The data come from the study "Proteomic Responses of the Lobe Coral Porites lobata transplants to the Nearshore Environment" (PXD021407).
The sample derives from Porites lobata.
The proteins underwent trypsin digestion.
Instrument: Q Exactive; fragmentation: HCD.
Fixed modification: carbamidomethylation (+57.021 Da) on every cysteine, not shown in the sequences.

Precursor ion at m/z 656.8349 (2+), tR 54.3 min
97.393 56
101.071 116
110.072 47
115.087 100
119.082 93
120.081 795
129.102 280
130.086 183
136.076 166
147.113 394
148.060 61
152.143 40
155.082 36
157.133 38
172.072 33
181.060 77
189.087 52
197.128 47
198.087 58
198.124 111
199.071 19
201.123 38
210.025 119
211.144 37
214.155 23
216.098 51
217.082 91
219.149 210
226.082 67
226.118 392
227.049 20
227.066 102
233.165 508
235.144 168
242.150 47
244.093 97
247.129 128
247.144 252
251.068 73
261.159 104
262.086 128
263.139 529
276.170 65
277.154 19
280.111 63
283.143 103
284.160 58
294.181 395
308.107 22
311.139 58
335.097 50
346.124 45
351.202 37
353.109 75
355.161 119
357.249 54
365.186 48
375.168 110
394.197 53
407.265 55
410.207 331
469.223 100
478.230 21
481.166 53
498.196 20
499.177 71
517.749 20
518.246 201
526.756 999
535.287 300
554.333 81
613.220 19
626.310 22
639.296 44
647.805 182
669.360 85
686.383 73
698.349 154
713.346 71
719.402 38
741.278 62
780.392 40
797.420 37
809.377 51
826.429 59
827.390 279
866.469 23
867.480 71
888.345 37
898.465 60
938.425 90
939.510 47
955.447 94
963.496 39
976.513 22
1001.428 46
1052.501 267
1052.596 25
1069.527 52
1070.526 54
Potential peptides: {"FLPQEYPSGFK": "99%"}
Mods: none | Chemical formula: C64H89N13O17 | Explained intensity: 54% | Bonds covered: 8 of 10 | Protein: propionyl-CoA carboxylase (PLOB_00015632, A0ABN8R784) | Neutral mass: 1311.655 Da | Order taken from the database: F1-L2, P7-S8
Fragment ions: 101.071 immonium Q | 120.081 immonium F | 129.102 y1-18 | 130.086 y1-17 | 136.076 immonium Y | 147.113 y1 | 198.124 int PQ-28 | 211.144 int LP | 226.118 int PQ | 233.165 a2 | 261.159 b2 | 276.170 y2-18 | 277.154 y2-17 | 294.181 y2 | 351.202 y3 | 355.161 int PQE | 469.223 y8-18(2+) | 478.230 y8(2+) | 517.749 y9-18(2+) | 518.246 y9-17(2+) | 526.756 y9(2+) | 535.287 y5 | 698.349 y6 | 809.377 y7-18 | 827.390 y7 | 938.425 y8-17 | 955.447 y8 | 1052.501 y9